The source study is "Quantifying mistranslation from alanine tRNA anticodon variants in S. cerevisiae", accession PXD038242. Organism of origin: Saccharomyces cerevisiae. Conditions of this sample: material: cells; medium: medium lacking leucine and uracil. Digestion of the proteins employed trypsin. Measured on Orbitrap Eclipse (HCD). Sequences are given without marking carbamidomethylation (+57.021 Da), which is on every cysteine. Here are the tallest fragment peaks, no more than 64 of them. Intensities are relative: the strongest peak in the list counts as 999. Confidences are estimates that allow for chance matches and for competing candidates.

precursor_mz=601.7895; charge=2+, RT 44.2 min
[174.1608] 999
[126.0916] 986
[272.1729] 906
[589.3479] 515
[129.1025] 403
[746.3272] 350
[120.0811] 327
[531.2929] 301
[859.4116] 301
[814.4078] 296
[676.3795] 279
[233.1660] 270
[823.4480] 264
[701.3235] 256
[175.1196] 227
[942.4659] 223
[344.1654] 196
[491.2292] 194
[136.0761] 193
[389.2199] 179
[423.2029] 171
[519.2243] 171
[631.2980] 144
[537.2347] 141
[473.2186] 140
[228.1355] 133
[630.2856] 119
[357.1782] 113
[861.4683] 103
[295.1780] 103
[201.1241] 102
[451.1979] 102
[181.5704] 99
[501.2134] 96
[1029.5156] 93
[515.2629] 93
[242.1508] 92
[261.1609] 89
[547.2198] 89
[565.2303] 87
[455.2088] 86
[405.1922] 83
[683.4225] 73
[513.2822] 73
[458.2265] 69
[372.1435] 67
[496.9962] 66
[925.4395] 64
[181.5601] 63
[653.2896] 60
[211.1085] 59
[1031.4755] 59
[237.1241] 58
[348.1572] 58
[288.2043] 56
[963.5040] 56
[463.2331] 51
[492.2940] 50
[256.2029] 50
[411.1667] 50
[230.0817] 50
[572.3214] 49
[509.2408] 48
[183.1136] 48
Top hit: (ac)-MK(ac)LDTSHMR (prob. 90%)
Mods: acetylation on the N-terminus and acetylation on K2
Formula: C49H83N15O16S2
Calculated monoisotopic mass: 1201.5584 Da
Precursor error: +5.1 ppm
Matched intensity: 21%
Bonds covered: 5 of 8
Neutral mass: 1201.564 Da
Fragment annotation: 126.09 [imm(K(ac)-NH3)], 746.33 [y6], 859.41 [y7], 175.12 [y1], 344.17 [b2], 631.30 [y5], 1029.52 [y8], 515.26 [y8²⁺]